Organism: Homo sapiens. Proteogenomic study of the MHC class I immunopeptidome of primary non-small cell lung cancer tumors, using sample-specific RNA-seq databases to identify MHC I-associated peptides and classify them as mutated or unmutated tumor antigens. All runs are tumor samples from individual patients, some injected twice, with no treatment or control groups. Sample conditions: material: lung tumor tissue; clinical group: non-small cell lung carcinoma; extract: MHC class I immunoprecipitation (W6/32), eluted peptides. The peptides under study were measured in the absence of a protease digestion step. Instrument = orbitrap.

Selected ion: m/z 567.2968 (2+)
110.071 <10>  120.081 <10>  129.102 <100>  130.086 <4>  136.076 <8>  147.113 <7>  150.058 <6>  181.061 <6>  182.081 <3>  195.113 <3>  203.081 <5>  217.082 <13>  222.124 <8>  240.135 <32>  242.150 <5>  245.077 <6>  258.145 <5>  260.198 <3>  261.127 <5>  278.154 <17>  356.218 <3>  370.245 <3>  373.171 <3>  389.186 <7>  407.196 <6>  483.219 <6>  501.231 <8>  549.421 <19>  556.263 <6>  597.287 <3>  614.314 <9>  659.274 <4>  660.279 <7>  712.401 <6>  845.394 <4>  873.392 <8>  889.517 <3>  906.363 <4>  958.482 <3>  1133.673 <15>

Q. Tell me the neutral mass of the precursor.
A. The neutral mass is 1132.579 Da, from (m/z − 1.00728) × 2.

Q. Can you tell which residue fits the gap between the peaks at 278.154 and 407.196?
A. The residue matching the gap of 129.042 is glutamate (E), residue mass 129.043.

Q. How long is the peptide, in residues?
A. A total of 9 residues.

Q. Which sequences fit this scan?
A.
  DEKQLIEKM - 0.99

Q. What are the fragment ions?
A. y(1) 150.058, a(2) 217.082, b(2) 245.077, y(2)-NH3 261.127, y(2) 278.154, int(LIE) 356.218, int(KQL) 370.245, b(3) 373.171, y(3)-H2O 389.186, y(3) 407.196, b(4)-H2O 483.219, b(4) 501.231, b(5)-NH3 597.287, b(5) 614.314, y(7) 889.517

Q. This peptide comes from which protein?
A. ADP-ribosylation factor-like protein 8B (ARL8B, Q9NVJ2), residues 139 to 147.

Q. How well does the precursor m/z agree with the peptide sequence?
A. m/z calculated: 567.2972. Resulting error: -0.7 ppm.

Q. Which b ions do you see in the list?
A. b2, b3, b4 and b5.

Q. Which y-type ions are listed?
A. y1, y2, y3 and y7.